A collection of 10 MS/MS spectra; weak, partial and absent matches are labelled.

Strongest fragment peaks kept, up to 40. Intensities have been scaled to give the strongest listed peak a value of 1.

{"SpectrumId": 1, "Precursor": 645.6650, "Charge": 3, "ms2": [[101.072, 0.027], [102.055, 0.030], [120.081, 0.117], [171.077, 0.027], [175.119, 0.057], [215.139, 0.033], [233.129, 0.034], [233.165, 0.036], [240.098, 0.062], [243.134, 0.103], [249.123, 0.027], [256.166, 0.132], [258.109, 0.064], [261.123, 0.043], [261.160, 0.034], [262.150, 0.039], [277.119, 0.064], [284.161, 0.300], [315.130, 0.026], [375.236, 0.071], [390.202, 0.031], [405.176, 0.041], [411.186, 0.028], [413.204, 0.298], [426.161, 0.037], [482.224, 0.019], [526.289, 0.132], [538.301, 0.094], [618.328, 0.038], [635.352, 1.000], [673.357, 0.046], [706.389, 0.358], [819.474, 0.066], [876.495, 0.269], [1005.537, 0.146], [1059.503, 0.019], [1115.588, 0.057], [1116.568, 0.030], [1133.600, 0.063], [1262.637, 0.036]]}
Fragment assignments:
  635.352 y5
  706.389 y6
  284.161 b3
  413.204 b4
  876.495 y8
  1005.537 y9
  526.289 b5
  256.166 a3
  120.081 F immonium
  243.134 int. LE
  538.301 y4
  375.236 y3
  819.474 y7
  258.109 int. EQ
  277.119 int. FE
  1133.600 y10
  240.098 int. EQ-H2O
  175.119 y1
  1115.588 y10-H2O
  673.357 b6
  261.123 int. PY
  405.176 int. FEQ
  262.150 y2
  618.328 y5-NH3
  1262.637 y11
  233.165 int. LF-CO
  233.129 int. PY-CO
  261.160 int. LF
  215.139 int. LE-CO
  390.202 int. ELF
  1116.568 y10-NH3
  102.055 E immonium
  101.072 Q immonium
  249.123 int. FE-CO
  171.077 b2
  315.130 int. QEG
  1059.503 b9
Shortlist:
#1 (fo)-AALELFEQEGLAPYLSR: 0.85
Formula: C88H135N21O28
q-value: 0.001
Protein: Bifunctional ligase/repressor BirA (birA, P06709)
Protein's organism: Escherichia coli
Residues whose order the peaks leave open: A1-A2

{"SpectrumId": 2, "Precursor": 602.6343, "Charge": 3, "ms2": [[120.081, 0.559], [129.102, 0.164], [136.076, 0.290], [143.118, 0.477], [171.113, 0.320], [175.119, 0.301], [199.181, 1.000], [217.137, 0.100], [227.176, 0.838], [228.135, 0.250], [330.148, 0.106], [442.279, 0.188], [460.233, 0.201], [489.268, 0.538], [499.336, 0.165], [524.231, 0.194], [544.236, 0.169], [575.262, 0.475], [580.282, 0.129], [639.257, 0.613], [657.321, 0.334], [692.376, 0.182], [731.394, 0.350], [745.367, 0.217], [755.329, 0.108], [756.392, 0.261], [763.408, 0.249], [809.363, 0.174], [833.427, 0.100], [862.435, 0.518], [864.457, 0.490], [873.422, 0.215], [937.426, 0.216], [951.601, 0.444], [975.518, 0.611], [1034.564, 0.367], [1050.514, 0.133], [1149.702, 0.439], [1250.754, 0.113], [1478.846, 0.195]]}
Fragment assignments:
  639.257 y5
  575.262 y5-CH4SO
  731.394 y14++
  657.321 b7
  175.119 y1
  756.392 b8
  745.367 y7-CH4SO
  937.426 y9
  873.422 y9-CH4SO
  460.233 y4-CH4SO
  524.231 y4
  809.363 y7
  544.236 b6
  1050.514 y10
Shortlist:
#1 TGDAAQIVIGAGIN(deam)M(ox)AMR: 0.50
#2 TGDAAQIVIGAGIN(deam)MAM(ox)R: 0.50
Too few site-determining ions to place the modification firmly.
Protein: Bifunctional ligase/repressor BirA (birA, P06709)
Protein's organism: Escherichia coli

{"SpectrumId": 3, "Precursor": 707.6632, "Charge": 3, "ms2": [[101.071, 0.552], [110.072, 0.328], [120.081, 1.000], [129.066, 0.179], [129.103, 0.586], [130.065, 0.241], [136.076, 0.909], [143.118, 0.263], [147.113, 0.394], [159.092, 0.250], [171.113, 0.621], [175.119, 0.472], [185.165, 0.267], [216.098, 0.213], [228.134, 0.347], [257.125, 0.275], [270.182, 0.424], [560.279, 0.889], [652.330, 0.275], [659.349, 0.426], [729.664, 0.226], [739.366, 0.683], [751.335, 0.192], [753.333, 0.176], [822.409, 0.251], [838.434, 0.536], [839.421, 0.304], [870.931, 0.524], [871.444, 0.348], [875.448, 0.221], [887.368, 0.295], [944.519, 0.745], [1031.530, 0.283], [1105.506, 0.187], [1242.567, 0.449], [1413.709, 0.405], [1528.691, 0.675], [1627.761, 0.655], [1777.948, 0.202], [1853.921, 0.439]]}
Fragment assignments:
  120.081 F immonium
  136.076 Y immonium
  739.366 y7
  129.103 y1-H2O
  101.071 Q immonium
  838.434 y8
  147.113 y1
  228.134 b2
  652.330 y6
  216.098 int. SGA
Shortlist:
#1 VQASM(ox)QSQC(cam)FVVSGAYDVK with an M+1 precursor: 0.85
Formula: C90H142N24O31S2
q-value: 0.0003
Protein: Nascent polypeptide-associated complex subunit beta (Tb11.01.1465, Q383V9)
Protein's organism: Trypanosoma brucei
Residues whose order the peaks leave open: V1-Q2, A3-V11, G14-V18

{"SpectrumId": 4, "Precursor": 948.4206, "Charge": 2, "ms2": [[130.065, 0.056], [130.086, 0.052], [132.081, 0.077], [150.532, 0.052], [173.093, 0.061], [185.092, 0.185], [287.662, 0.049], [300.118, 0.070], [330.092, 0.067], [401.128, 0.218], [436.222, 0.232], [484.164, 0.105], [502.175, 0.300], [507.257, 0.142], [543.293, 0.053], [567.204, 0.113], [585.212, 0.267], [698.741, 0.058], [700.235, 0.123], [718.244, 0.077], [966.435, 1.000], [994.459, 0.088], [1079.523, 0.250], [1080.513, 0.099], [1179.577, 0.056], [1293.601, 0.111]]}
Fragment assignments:
  966.435 y9
  502.175 b4
  585.212 b5-H2O
  1079.523 y10
  436.222 y4
  401.128 b3
  507.257 y5
  700.235 b6-H2O
  1293.601 y12
  484.164 b4-H2O
  718.244 b6
  330.092 b2
  173.093 int. AT
  130.086 y1-NH3
Shortlist:
#1 C(pyrocam)WATTDVIGC(cam)EIASAMK: 0.75

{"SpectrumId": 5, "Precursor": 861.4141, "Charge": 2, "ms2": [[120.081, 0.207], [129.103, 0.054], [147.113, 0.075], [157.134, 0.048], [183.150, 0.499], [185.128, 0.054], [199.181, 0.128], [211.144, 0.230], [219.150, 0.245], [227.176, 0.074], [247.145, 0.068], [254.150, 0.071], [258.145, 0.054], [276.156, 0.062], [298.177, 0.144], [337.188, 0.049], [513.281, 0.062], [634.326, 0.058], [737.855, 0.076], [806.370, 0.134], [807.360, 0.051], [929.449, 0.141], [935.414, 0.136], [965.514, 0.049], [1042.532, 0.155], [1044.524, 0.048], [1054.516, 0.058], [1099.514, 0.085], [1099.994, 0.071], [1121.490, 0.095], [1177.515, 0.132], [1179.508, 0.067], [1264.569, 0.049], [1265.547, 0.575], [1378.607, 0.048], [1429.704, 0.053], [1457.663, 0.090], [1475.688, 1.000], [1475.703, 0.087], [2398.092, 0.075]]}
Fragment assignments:
  1475.688 y13
  1265.547 y11
  183.150 int. PI-CO
  219.150 a2
  211.144 int. PI
  120.081 F immonium
  298.177 int. PIS
  935.414 y8
  806.370 y7
  1121.490 y9
  1457.663 y13-H2O
  147.113 y1
  247.145 b2
  276.156 y2
  634.326 y5
  129.103 y1-H2O
  258.145 y2-H2O
Shortlist:
#1 FVPISGWQ(deam)GDNMIEK: 0.98
Formula: C78H116N18O24S
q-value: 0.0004
Residues whose order the peaks leave open: F1-V2, P3-I4, S5-G6, G9-D10, N11-I13

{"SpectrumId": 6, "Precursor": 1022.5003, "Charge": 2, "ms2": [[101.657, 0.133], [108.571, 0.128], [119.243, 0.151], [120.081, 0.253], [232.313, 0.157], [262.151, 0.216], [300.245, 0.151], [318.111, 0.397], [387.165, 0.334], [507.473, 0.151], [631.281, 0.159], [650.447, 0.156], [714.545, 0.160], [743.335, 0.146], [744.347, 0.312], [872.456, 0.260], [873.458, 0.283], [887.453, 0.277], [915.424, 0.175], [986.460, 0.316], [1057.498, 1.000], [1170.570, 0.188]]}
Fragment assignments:
  1057.498 y9
  318.111 b3
  986.460 y8
  120.081 F immonium
  262.151 y2
  1170.570 y10
  915.424 y7
  631.281 b6
Shortlist:
#1 DMAIAEELLAAQQSYFSR with an M+1 precursor: 0.90
Formula: C89H139N23O30S
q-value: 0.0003
Protein: Paraflagellar rod component (Tb08.29O9.260, Q580G8)
Protein's organism: Trypanosoma brucei
Residues whose order the peaks leave open: D1-A3, I4-E6, E7-L8, Q12-F16, S17-R18

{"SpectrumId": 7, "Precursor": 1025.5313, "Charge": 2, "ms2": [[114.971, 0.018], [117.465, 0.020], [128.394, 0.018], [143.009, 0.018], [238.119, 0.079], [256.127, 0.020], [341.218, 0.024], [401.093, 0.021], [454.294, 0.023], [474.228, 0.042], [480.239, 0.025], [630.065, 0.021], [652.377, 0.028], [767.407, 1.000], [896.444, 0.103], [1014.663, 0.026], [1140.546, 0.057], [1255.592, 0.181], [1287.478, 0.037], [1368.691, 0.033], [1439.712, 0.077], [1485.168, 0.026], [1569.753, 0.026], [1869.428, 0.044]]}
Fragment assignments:
  767.407 y7
  1255.592 y11
  896.444 y8
  238.119 b3-H2O
  1439.712 y13
  474.228 y4
  1368.691 y12
  256.127 b3
Shortlist:
#1 GPTLLEALDMLEPPVRPSD: 0.90
Formula: C90H148N22O30S
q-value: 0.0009
Residues whose order the peaks leave open: G1-T3, L4-E6, D9-L11, P13-V15, R16-D19

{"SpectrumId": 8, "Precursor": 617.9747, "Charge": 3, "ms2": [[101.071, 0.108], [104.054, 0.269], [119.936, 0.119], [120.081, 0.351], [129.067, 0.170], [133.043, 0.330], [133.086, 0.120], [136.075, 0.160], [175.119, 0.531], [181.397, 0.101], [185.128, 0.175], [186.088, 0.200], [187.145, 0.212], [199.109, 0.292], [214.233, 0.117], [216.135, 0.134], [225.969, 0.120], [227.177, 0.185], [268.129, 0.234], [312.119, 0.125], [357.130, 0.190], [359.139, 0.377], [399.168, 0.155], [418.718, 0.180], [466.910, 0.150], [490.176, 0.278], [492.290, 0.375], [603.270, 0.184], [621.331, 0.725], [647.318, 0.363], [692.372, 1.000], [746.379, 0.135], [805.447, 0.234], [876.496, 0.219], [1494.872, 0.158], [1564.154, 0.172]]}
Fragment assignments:
  692.372 y6
  621.331 y5
  175.119 y1
  359.139 b3
  492.290 y4
  120.081 F immonium
  133.043 C(cam) immonium
  199.109 b2
  490.176 b4
  104.054 M immonium
  805.447 y7
  876.496 y8
  186.088 int. AN
  603.270 b5
  185.128 int. IA
Shortlist:
#1 (fo)-AVC(cam)MIANSTAIAEVFAR: 0.85
Formula: C79H130N22O25S2
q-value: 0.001
Protein: Tubulin alpha chain (TB927.1.2340, Q4GYY5)
Protein's organism: Trypanosoma brucei
Residues whose order the peaks leave open: A1-V2, A6-T9, V14-A16

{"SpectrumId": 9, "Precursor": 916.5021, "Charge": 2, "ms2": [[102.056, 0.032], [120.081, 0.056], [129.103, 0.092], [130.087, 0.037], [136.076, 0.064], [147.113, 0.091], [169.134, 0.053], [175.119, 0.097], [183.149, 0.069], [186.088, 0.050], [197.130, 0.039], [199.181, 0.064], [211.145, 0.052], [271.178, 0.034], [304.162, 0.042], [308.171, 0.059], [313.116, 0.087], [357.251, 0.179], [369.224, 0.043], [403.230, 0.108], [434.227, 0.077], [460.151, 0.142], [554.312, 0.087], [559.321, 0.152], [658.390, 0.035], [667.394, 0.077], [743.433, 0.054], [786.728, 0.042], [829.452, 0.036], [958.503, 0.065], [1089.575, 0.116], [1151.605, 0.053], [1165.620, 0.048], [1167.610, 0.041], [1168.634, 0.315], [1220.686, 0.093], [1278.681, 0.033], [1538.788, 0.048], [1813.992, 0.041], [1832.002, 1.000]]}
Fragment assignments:
  1832.002 parent
  1168.634 b10-H2O
  1089.575 b9
  129.103 y1-H2O
  147.113 y1
  554.312 b4
  434.227 y4
  667.394 b5
  136.076 Y immonium
  308.171 b2
  120.081 F immonium
  743.433 y7
  1165.620 y11
  130.087 y1-NH3
  1278.681 y12
  102.056 E immonium
Shortlist:
#1 IH(cam)FVLTSYAPVISAEK: 0.30
#2 (cam)-IHFVLTSYAPVISAEK: 0.10
Too few site-determining ions to place the modification firmly.

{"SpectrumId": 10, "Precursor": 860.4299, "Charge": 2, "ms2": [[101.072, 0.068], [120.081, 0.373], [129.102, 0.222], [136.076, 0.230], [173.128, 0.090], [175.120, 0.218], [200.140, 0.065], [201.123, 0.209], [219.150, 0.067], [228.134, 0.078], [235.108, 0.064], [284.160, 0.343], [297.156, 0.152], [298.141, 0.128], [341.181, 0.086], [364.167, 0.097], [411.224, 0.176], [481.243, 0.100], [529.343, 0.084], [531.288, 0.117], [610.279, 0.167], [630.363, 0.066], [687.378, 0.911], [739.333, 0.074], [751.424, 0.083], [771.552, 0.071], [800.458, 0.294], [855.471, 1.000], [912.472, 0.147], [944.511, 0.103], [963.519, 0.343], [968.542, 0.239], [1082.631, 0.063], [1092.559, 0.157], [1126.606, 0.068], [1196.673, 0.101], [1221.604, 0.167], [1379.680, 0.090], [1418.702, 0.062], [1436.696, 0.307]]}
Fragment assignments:
  687.378 y6
  284.160 b3
  963.519 y8
  1436.696 y13
  800.458 y7
  136.076 Y immonium
  175.120 y1
  610.279 b7-H2O
  1221.604 y10
  1092.559 y9
  531.288 y4
  481.243 b6-H2O
  1379.680 y12
  341.181 b4
  228.134 int. NL
  739.333 b8-H2O
  630.363 y5
  200.140 int. NL-CO
  1418.702 y13-H2O
Shortlist:
#1 (fo)-GVVGGTEEYLGVENLR: 0.80

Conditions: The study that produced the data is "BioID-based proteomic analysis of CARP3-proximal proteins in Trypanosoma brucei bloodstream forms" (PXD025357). Sample species: Trypanosoma brucei. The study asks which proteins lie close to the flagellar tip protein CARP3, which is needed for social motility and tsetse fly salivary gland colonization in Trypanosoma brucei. The sample was digested using trypsin. The instrument used was Q Exactive. Fragment peaks have been charge-reduced to 1+ wherever their charge could be determined.